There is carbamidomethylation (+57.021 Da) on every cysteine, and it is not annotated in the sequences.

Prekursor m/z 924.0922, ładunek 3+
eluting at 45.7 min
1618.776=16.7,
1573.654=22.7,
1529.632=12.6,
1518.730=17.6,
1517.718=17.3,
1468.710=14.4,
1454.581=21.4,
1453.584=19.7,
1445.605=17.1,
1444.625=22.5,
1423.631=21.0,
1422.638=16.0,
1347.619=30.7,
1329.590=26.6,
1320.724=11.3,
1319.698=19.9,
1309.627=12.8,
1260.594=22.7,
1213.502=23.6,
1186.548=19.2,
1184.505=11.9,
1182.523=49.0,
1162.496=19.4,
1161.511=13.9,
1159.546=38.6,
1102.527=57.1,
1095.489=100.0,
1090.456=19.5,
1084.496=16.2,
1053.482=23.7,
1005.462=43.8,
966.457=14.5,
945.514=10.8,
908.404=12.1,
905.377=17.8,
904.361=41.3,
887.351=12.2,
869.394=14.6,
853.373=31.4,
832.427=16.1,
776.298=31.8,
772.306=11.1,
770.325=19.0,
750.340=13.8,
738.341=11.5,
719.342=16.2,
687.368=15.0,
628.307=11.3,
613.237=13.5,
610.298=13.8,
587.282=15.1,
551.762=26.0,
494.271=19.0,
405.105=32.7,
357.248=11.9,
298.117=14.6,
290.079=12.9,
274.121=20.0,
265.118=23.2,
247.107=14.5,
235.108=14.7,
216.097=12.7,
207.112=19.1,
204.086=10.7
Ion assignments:
587.28: y5
750.34: y6
908.40: y8
1005.46: y9
1102.53: y10
551.76: y10 2+
1159.55: y11
1260.59: y12
1347.62: y13
1517.72: y15
1618.78: y16
235.11: b2
1423.63: b14
1084.50: y10-H2O
1329.59: y13-H2O
207.11: a2
1518.73: y15 13C
Peptide: FSSSLGQADQMTGLSTGPPGTYSHSEK (confidence 90%)
Modifications: none
Elemental formula: C117H180N32O44S
Calculated mass: 2769.2552 Da
Mass error: -0.2 ppm
Bond coverage: 11 of 26
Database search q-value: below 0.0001
Observed mass: 2769.255 Da
Residues whose order the peaks leave open: F1-S2, S3-M11, G13-L14, G20-T21, S23-K27

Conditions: This one is from Ovis aries. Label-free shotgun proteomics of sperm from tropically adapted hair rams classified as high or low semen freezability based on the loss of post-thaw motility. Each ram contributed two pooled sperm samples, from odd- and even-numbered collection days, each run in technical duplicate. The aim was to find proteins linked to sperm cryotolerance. Sample conditions: strain: hair sheep. The proteins had been digested by trypsin. Acquisition was done on Q Exactive Plus.